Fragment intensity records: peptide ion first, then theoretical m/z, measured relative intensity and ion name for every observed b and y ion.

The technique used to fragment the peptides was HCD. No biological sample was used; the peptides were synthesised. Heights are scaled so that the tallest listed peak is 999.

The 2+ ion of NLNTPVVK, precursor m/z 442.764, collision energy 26
1) 147.113 120 y1+
2) 228.134 270 b2+
3) 246.181 60 y2+
4) 342.177 20 b3+
5) 385.742 50 y7++
6) 442.302 250 y4+
7) 543.350 190 y5+
8) 657.393 999 y6+
9) 770.477 60 y7+

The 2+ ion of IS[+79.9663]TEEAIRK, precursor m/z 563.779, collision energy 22
1) 147.113 340 y1+
2) 281.090 400 b2+
3) 303.214 430 y2+
4) 416.298 300 y3+
5) 423.738 999 y7++
6) 487.335 529 y4+
7) 507.237 879 y8++
8) 511.180 150 b4+
9) 616.378 529 y5+
10) 745.420 390 y6+
11) 846.468 440 y7+

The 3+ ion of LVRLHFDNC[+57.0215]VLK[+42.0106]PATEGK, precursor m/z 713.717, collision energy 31
1) 147.113 80 y1+
2) 204.134 140 y2+
3) 213.160 20 b2+
4) 310.206 30 b5++
5) 333.177 30 y3+
6) 369.261 30 b3+
7) 383.740 50 b6++
8) 386.714 40 y7++
9) 434.225 110 y4+
10) 441.253 140 b7++
11) 482.345 30 b4+
12) 498.275 210 b8++
13) 505.262 60 y5+
14) 578.290 450 b9++
15) 602.314 999 y6+
16) 619.404 240 b5+
17) 627.824 160 b10++
18) 684.366 80 b11++
19) 766.472 70 b6+
20) 769.419 100 b12++
21) 772.420 300 y7+
22) 881.499 110 b7+
23) 885.504 300 y8+
24) 984.572 100 y9+
25) 995.542 110 b8+
26) 1155.573 30 b9+
27) 1254.641 20 b10+
28) 1367.725 70 b11+
29) 1537.831 20 b12+

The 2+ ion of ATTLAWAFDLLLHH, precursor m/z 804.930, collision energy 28
1) 156.077 999 y1+
2) 173.092 60 b2+
3) 274.140 140 b3+
4) 293.136 300 y2+
5) 387.224 270 b4+
6) 406.220 210 y3+
7) 458.261 220 b5+
8) 519.304 130 y4+
9) 576.303 90 y9++
10) 611.822 80 y10++
11) 632.388 140 y5+
12) 644.340 80 b6+
13) 668.364 60 y11++
14) 715.377 90 b7+
15) 718.888 90 y12++
16) 747.415 170 y6+
17) 769.412 40 y13++
18) 894.483 390 y7+
19) 965.520 659 y8+
20) 1090.557 30 b10+
21) 1151.600 739 y9+
22) 1222.637 440 y10+
23) 1335.721 60 y11+
24) 1436.769 30 y12+
25) 1453.784 120 b13+

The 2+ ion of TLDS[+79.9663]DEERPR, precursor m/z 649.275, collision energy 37
1) 175.119 270 y1+
2) 215.139 430 b2+
3) 272.172 859 y2+
4) 330.166 90 b3+
5) 343.683 999 y5++
6) 401.196 290 y6++
7) 428.273 340 y3+
8) 542.209 30 y8++
9) 557.315 250 y4+
10) 598.751 10 y9++
11) 686.358 210 y5+
12) 801.385 40 y6+

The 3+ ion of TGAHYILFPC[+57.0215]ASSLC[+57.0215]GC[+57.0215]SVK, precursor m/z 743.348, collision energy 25
1) 147.113 50 y1+
2) 333.213 20 y3+
3) 355.652 10 y6++
4) 367.172 20 b4+
5) 378.706 10 b7++
6) 412.194 50 y7++
7) 452.240 60 b8++
8) 455.710 10 y8++
9) 493.244 20 y4+
10) 499.226 30 y9++
11) 500.766 50 b9++
12) 530.236 40 b5+
13) 534.744 10 y10++
14) 550.265 120 y5+
15) 580.781 80 b10++
16) 614.760 10 y11++
17) 616.300 90 b11++
18) 643.320 80 b6+
19) 659.816 40 b12++
20) 663.286 999 y12++
21) 710.296 320 y6+
22) 736.820 80 y13++
23) 756.404 280 b7+
24) 823.380 170 y7+
25) 903.472 829 b8+
26) 910.412 170 y8+
27) 997.444 310 y9+
28) 1068.481 180 y10+
29) 1160.556 40 b10+
30) 1228.512 80 y11+
31) 1231.593 30 b11+
32) 1325.565 70 y12+

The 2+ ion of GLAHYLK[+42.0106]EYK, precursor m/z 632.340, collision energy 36
1) 147.113 729 y1+
2) 171.113 699 b2+
3) 242.150 60 b3+
4) 310.176 999 y2+
5) 379.209 500 b4+
6) 413.235 330 b7++
7) 439.219 290 y3+
8) 477.756 10 b8++
9) 511.769 849 y7++
10) 542.272 529 b5+
11) 547.287 230 y8++
12) 559.287 20 b9++
13) 603.830 30 y9++
14) 609.324 579 y4+
15) 655.356 500 b6+
16) 722.408 619 y5+
17) 825.462 290 b7+
18) 885.472 969 y6+
19) 954.504 260 b8+
20) 1022.531 260 y7+
21) 1093.568 140 y8+
22) 1117.568 30 b9+

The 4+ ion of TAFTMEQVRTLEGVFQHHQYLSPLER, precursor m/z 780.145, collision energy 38
1) 173.092 839 b2+
2) 175.119 689 y1+
3) 304.162 50 y2+
4) 320.160 180 b3+
5) 417.246 30 y3+
6) 421.208 40 b4+
7) 427.223 40 y10+++
8) 514.298 370 y4+
9) 571.801 320 y9++
10) 601.330 440 y5+
11) 640.331 150 y10++
12) 685.353 30 y17+++
13) 714.414 340 y6+
14) 770.410 20 y19+++
15) 777.894 70 y12++
16) 813.096 30 y20+++
17) 855.930 30 b15++
18) 856.110 50 y21+++
19) 877.478 859 y7+
20) 899.790 80 y22+++
21) 920.460 30 y15++
22) 933.473 130 y23+++
23) 982.496 70 y24+++
24) 1005.536 999 y8+
25) 1027.526 20 y17++
26) 1064.519 20 b9+
27) 1142.595 709 y9+
28) 1279.654 200 y10+
29) 1407.694 50 b12+
30) 1554.781 30 y12+
31) 1710.852 30 b15+

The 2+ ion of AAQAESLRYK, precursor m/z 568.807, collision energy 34
1) 136.074 100 immonium Y
2) 143.081 200 b2+
3) 147.113 320 y1+
4) 271.140 260 b3+
5) 310.176 70 y2+
6) 342.177 70 b4+
7) 433.740 50 y7++
8) 466.277 80 y3+
9) 497.769 150 y8++
10) 533.288 150 y9++
11) 579.361 90 y4+
12) 666.393 450 y5+
13) 795.436 509 y6+
14) 827.437 60 b8+
15) 866.473 999 y7+
16) 994.532 240 y8+

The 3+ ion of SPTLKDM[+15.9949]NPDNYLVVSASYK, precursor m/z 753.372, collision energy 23
1) 185.092 100 b2+
2) 397.208 100 y3+
3) 399.224 100 b4+
4) 468.245 100 y4+
5) 555.277 450 y5+
6) 558.255 400 b10++
7) 615.277 400 b11++
8) 654.346 999 y6+
9) 678.346 400 y12++
10) 696.809 899 b12++
11) 735.367 100 y13++
12) 789.381 100 b7+
13) 802.885 300 b14++
14) 852.419 100 b15++
15) 866.498 999 y8+
16) 903.424 350 b8+
17) 930.446 100 y16++
18) 931.454 50 b17++
19) 986.988 100 y17++
20) 1029.562 350 y9+
21) 1037.512 200 y18++
22) 1115.504 100 b10+
23) 1143.604 250 y10+
24) 1229.547 50 b11+
25) 1355.684 50 y12+

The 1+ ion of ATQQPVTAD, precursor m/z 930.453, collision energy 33
1) 173.092 320 b2+
2) 205.082 20 y2+
3) 301.151 120 b3+
4) 306.130 280 y3+
5) 405.198 30 y4+
6) 429.209 260 b4+
7) 502.251 999 y5+
8) 526.262 100 b5+
9) 625.330 100 b6+
10) 630.309 40 y6+
11) 726.378 40 b7+
12) 797.415 40 b8+

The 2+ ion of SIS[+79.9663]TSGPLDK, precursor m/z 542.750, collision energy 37
1) 147.113 759 y1+
2) 201.123 649 b2+
3) 262.140 909 y2+
4) 375.224 160 y3+
5) 472.277 799 y4+
6) 529.298 999 y5+
7) 616.330 979 y6+
8) 717.378 450 y7+
9) 884.376 270 y8+